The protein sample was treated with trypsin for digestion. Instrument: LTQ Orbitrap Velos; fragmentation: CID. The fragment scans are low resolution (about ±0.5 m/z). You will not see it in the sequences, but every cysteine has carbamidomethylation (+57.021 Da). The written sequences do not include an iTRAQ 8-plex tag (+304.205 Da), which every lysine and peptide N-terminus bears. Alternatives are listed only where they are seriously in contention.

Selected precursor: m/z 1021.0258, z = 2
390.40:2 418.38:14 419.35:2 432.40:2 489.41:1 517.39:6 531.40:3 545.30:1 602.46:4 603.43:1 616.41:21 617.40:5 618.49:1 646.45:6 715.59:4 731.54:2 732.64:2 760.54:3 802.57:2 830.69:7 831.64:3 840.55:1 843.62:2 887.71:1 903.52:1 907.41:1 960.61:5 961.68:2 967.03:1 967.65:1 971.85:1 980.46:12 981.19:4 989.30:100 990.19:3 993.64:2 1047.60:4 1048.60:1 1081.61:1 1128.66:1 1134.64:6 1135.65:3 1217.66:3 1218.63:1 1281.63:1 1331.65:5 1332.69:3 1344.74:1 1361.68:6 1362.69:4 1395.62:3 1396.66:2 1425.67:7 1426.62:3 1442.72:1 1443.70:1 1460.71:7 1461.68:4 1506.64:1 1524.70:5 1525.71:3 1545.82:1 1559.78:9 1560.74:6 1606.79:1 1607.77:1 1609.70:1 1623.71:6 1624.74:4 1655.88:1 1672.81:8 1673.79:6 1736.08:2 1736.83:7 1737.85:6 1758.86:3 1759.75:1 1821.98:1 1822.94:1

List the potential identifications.
LVENM[Oxidation]SSGTADALGLSR (confidence 0.99)

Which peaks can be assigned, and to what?
y4 432.40
y6 +AL 616.41
y7 +D 731.54
y10 +GTA 960.61
y11 +S 1047.60
y12 +S 1134.64
y14 +NM[Oxidation] 1395.62
y15 +E 1524.70
y16 +V 1623.71
b1 +L 418.38
b2 +V 517.39
b3 +E 646.45
b4 +N 760.54
b11 1425.67
a1 390.40
b1 isotope 419.35
y6 isotope 617.40
y10 isotope 961.68
y11 isotope 1048.60
y12 isotope 1135.65
y14 isotope 1396.66
b11 isotope 1426.62
y15 isotope 1525.71
y16 isotope 1624.74

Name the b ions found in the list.
b1, b2, b3, b4 and b11.

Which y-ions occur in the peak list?
y4, y6, y7, y10, y11, y12, y14, y15 and y16.

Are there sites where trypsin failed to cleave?
None were missed.

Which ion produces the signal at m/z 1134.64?
The peak at m/z 1134.64 belongs to y12, i.e. the last 12 residues (SSGTADALGLSR), charge 1+.